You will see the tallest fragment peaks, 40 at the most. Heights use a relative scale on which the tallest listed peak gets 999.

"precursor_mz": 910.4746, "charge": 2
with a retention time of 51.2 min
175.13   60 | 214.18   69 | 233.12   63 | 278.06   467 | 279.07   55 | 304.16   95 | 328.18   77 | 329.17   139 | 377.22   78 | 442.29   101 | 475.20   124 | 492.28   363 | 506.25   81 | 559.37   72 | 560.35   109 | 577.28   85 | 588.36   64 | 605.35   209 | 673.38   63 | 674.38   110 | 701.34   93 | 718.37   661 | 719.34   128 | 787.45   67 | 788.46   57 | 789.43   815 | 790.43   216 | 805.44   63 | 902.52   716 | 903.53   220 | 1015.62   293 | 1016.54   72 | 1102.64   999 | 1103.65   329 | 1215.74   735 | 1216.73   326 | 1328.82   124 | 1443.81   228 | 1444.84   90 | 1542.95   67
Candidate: YNVDIISLIAPTSEER
Reliability: 0.99
Modifications: none
Calculated mass: 1818.9363 Da
Matched intensity: 89%
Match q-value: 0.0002
From protein: Tryptophan synthase alpha chain (trpA, B8I0V3)
Position in protein: 140-155
Order not shown by the fragments: Y1-N2, P11-E14
Fragment assignments:
175.13   60 y(1) | 214.18   69 ? | 233.12   63 ? | 278.06   467 b(2) | 279.07   55 ? | 304.16   95 y(2) | 328.18   77 ? | 329.17   139 ? | 377.22   78 b(3) | 442.29   101 ? | 475.20   124 b(4)-NH3 | 492.28   363 b(4) | 506.25   81 ? | 559.37   72 ? | 560.35   109 ? | 577.28   85 a(5) | 588.36   64 b(5)-NH3 | 605.35   209 b(5) | 673.38   63 ? | 674.38   110 ? | 701.34   93 y(6)-NH3 or b(6)-NH3 | 718.37   661 y(6) | 719.34   128 y(6) isotope | 787.45   67 b(7)-H2O | 788.46   57 ? | 789.43   815 y(7) | 790.43   216 y(7) isotope | 805.44   63 b(7) | 902.52   716 y(8) | 903.53   220 y(8) isotope | 1015.62   293 y(9) | 1016.54   72 y(9) isotope | 1102.64   999 y(10) | 1103.65   329 y(10) isotope | 1215.74   735 y(11) | 1216.73   326 y(11) isotope | 1328.82   124 y(12) | 1443.81   228 y(13) | 1444.84   90 y(13) isotope | 1542.95   67 y(14)

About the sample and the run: Experimental condition: organism: Ruminiclostridium cellulolyticum + Desulfovibrio vulgaris + Methanospirillum hungatei + Methanosaeta concilii; strain: H10 + Hildenborough + JF-1 + GP6; material: cells (quad-culture cell pellet); medium: modified VM medium with 10 g/L cellulose. The protease here was trypsin. The fragmentation method was HCD, and the measurements were made on LTQ Orbitrap Elite. Fragment tolerance: 0.5 m/z.